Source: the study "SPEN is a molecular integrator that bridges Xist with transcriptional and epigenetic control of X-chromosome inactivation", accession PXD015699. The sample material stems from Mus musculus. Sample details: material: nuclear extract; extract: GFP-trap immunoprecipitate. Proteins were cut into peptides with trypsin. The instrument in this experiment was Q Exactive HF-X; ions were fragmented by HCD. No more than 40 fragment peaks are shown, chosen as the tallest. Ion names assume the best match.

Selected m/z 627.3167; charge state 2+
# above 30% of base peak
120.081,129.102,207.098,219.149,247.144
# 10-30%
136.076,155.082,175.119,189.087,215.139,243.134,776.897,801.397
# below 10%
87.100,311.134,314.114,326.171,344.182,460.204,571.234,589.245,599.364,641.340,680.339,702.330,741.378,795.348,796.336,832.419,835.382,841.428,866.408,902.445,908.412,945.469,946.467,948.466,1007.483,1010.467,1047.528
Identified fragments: 120.08 is immonium F; 189.09 is y2-18; 207.10 is y2; 215.14 is EI-28 internal; 219.15 is a2; 243.13 is EI internal; 247.14 is b2; 460.20 is EDSK internal; 835.38 is b7; 948.47 is b8; 1007.48 is y9; 1047.53 is b9
Matches:
#1 FVEDSKEIVTS (strong, 90%)
Calculated monoisotopic mass: 1252.6187 Da
Error: +0.1 ppm
Order taken from the database: F1-V2, E3-E7, T10-S11